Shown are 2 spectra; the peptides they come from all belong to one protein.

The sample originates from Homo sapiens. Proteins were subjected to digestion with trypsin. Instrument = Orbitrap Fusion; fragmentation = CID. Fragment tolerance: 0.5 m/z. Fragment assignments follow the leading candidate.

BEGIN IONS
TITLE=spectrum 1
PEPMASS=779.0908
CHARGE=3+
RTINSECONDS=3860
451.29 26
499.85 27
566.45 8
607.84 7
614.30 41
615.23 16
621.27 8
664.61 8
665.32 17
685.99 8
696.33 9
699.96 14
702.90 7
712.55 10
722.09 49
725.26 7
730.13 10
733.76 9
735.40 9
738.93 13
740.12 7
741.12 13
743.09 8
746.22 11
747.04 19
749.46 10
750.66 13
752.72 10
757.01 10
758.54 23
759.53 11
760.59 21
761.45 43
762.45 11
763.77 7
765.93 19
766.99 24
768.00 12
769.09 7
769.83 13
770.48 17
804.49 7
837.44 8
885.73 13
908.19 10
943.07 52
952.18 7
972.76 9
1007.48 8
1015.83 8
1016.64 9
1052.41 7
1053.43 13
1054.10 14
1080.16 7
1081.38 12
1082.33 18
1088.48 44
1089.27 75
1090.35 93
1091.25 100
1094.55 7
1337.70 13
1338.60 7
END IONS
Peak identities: 451.29 = y1 +K[TMTpro] | 566.45 = y2 +D | 499.85 = y3++ +K[TMTpro] | 685.99 = y6++ +EQD | 908.19 = y11++ | 972.76 = y12++ +E | 837.44 = b6 | 1094.55 = b8 +QE | 1337.70 = b10 +QD | 885.73 = b11++ +K[TMTpro] | 943.07 = b12++ +D | 1338.60 = b10 iso1
Match: [TMTpro]-SESSAAQEQDK[TMTpro]DK[TMTpro] [very strong]

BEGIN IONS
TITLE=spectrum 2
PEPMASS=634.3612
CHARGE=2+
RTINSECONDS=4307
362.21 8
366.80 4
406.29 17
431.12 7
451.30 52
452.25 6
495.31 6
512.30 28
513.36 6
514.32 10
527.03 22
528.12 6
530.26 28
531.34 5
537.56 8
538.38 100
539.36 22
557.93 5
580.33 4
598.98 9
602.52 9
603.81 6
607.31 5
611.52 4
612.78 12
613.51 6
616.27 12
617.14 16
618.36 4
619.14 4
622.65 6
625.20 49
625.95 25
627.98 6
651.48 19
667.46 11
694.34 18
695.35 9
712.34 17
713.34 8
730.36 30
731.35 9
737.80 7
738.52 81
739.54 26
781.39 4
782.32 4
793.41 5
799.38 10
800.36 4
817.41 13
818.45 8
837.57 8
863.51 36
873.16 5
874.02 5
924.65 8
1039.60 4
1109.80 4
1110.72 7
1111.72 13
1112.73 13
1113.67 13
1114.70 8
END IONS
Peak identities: 451.30 = y1 +K[TMTpro] | 538.38 = y2 +S | 651.48 = y3 +L | 738.52 = y4 +S | 837.57 = y5 +V | 924.65 = y6 +S | 527.03 = y7++ +Q | 431.12 = b4 | 530.26 = b5 +V | 730.36 = b7 +SL | 817.41 = b8 +S | 512.30 = b5-H2O | 712.34 = b7-H2O | 799.38 = b8-H2O | 625.20 = prec-H2O++ | 452.25 = y1 iso1 | 531.34 = b5 iso1 | 539.36 = y2 iso1 | 731.35 = b7 iso1 | 739.54 = y4 iso1 | 818.45 = b8 iso1
Match: SQQSVSLSK[TMTpro] [very strong]

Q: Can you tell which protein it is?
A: A-kinase anchor protein 13 (AKAP13, Q12802).